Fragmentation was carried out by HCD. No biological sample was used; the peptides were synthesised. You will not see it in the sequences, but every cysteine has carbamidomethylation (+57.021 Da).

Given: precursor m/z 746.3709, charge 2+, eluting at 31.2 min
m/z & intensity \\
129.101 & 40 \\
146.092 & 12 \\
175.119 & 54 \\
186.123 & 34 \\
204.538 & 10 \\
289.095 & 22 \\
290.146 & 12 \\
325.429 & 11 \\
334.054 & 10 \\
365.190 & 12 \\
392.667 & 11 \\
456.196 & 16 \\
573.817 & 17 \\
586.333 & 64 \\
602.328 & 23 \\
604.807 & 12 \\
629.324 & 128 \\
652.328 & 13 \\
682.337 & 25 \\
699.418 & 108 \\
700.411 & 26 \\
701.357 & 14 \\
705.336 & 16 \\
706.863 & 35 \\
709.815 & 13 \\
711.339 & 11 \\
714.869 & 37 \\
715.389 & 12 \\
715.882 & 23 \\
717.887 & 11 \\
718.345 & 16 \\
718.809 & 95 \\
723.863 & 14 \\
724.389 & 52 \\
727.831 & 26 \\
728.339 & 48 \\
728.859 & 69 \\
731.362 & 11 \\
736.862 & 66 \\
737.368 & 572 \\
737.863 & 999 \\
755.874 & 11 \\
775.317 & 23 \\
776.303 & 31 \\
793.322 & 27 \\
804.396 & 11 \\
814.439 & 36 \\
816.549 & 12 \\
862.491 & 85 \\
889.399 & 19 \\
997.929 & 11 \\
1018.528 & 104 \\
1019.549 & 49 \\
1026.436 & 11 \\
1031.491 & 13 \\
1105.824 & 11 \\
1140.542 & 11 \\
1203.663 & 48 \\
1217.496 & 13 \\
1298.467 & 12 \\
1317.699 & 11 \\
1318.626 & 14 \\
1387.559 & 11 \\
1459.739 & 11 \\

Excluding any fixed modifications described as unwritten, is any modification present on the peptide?
No, nothing to report.

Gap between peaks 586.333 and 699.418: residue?
Gap 113.085: leucine or isoleucine (L/I), residue mass 113.084.

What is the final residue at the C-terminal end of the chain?
It is arginine (R).

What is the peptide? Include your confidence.
1. QCGKGFDLPNSIR (99%)

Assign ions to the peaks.
| m/z | ion |
|---|---|
| 175.119 | y1 |
| 186.123 | internal GK |
| 289.095 | b2 |
| 456.196 | b4-H2O |
| 573.817 | y10++ |
| 586.333 | y5 |
| 602.328 | y11++ |
| 682.337 | y12++ |
| 699.418 | y6 |
| 737.368 | precursor-H2O++ |
| 737.863 | precursor-NH3++ |
| 775.317 | b7-H2O |
| 776.303 | b7-NH3 |
| 793.322 | b7 |
| 814.439 | y7 |
| 889.399 | b8-NH3 |
| 1018.528 | y9 |
| 1203.663 | y11 |

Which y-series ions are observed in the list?
y1, y5, y6, y7, y9, y10, y11 and y12.

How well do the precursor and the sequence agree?
The error is -1.8 ppm, given a calculated m/z of 746.3723.